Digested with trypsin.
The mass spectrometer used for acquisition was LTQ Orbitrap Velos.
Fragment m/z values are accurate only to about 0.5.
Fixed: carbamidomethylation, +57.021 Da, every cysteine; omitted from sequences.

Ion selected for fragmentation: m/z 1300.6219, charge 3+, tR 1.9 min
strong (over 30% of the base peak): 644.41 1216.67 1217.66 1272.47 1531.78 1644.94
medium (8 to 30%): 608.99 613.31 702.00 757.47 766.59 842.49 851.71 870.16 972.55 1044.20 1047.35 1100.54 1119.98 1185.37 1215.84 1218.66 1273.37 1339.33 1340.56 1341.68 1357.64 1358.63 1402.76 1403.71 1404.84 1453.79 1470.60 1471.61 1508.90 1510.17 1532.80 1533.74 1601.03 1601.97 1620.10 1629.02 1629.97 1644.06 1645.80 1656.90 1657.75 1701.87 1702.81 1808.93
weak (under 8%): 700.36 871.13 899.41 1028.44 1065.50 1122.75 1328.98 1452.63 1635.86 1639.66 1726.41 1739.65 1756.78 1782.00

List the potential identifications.
ATNYYSPSSEGSILWNDEAIGIEWPFSQLPELSAK
Confidence: confident
Could also be: -

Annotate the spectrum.
y6: 644.41
y7: 757.47
y9: 972.55
y11: 1216.67
y11^2: 608.99
y12: 1402.76
y12^2: 702.00
y13: 1531.78
y13^2: 766.59
y14: 1644.94
y15: 1701.87
y15^2: 851.71
y19^2: 1065.50
y20^2: 1122.75
y21^2: 1215.84
y22^2: 1272.47
y23^2: 1328.98
y27^2: 1508.90
y29^2: 1601.03
b5: 613.31
b6: 700.36
b13: 1357.64
b14: 1470.60
b15: 1656.90
b22^2: 1185.37
b29^2: 1629.02
b13-NH3: 1340.56
b14-H2O: 1452.63
b15-NH3: 1639.66
y11 M+1: 1217.66
b13-NH3 M+1: 1341.68
b13 M+1: 1358.63
b14 M+1: 1471.61
y13 M+1: 1532.80
y14 M+1: 1645.80
b15 M+1: 1657.75
y15 M+1: 1702.81

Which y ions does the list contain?
y6, y7, y9, y11, y12, y13, y14, y15, y19, y20, y21, y22, y23, y27 and y29.

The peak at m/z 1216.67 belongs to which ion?
Assignment for m/z 1216.67: y11, i.e. the last 11 residues (PFSQLPELSAK), charge 1+.